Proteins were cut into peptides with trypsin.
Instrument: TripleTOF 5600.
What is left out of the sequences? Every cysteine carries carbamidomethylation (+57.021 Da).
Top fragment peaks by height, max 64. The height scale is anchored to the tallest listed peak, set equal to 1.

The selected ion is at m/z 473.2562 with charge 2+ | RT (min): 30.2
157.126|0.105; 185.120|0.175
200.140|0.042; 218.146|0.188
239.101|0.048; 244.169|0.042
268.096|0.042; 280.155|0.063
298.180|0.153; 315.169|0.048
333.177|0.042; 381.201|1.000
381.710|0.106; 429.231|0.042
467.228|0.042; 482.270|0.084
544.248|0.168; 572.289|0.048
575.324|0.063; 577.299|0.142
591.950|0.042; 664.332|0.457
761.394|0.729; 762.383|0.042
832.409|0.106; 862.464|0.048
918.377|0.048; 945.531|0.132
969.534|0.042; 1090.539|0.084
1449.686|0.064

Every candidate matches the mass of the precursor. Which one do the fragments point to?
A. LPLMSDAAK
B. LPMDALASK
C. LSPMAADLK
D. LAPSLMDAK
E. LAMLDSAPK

Candidate D.

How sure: firm, 99%
Ion assignments:
  200.140 y2-H2O
  218.146 y2
  280.155 y5-H2O++
  315.169 y3-H2O
  333.177 y3
  381.201 y7++
  577.299 y5
  664.332 y6
  761.394 y7
  832.409 y8